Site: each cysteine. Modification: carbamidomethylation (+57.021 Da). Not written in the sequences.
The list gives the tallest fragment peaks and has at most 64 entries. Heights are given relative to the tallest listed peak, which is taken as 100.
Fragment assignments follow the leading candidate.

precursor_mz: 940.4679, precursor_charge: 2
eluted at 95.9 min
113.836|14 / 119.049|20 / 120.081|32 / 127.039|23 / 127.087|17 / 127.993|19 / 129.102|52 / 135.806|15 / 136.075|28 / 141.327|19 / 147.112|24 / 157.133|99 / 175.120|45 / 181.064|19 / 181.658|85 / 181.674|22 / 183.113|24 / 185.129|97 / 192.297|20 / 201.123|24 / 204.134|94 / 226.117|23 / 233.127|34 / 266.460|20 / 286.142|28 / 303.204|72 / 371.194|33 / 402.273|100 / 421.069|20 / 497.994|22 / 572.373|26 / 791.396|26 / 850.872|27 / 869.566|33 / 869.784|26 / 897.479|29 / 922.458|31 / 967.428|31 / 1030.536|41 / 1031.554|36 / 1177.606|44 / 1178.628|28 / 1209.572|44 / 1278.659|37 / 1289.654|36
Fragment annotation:
147.112  y1 +K
204.134  y2 +G
303.204  y3 +V
402.273  y4 +V
572.373  y6 +AV
1030.536  y10
1177.606  y11 +F
1278.659  y12 +T
185.129  b2 +AL
371.194  b4 +AD
129.102  y1-18
157.133  a2
286.142  int. DAV
120.081  imm. F
Ranking:
* ALADSGSTFDDIDAVVVGK (0.99)
Molecular formula: C81H130N20O31
Calculated monoisotopic mass: 1878.9211 Da
Intensity explained: 48%
Bond coverage: 10 of 18
Protein: Probable lipid carrier protein or keto acyl-CoA thiolase Ltp3 (ltp3, I6YGD8)
Organism: Mycobacterium tuberculosis
Measured neutral mass: 1878.921 Da

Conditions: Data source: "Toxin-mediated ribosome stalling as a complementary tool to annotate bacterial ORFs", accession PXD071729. The sample was obtained from Mycobacterium tuberculosis H37Rv. Peptides were generated by digestion with trypsin. Note that the instrument was Orbitrap Eclipse.